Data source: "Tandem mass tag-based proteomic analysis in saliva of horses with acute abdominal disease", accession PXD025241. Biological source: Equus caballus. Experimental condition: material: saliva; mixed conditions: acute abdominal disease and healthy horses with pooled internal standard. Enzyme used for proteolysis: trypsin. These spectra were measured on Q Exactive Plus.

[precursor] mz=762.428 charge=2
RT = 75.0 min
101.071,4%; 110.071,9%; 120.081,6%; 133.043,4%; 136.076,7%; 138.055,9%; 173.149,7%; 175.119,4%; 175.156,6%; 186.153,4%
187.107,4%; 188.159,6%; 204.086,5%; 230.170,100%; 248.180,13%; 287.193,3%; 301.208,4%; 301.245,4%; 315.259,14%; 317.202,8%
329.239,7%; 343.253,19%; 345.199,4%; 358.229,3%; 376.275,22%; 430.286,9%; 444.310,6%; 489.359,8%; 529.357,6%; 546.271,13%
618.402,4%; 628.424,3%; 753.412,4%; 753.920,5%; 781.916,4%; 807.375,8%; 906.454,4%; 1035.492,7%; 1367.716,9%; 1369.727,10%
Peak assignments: 376.275 [y1], 489.359 [y2], 618.402 [y3], 317.202 [b1], 546.271 [b4], 807.375 [b6], 906.454 [b7], 1035.492 [b8], 753.920 [prec-NH3++], 120.081 [immonium F], 230.170 [intact tag]
First choice: (tmt)-SGGDFNVEIK(tmt)
Conf.: 0.99
PTMs: a TMT 6/10/11-plex tag on the N-terminus and a TMT 6/10/11-plex tag on K10; Elemental formula: C62[13C]8H112N14[15N]2O21; Intensity explained: 49%; Cleavages seen: 6 of 9; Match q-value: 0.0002; Neutral mass: 1522.841 Da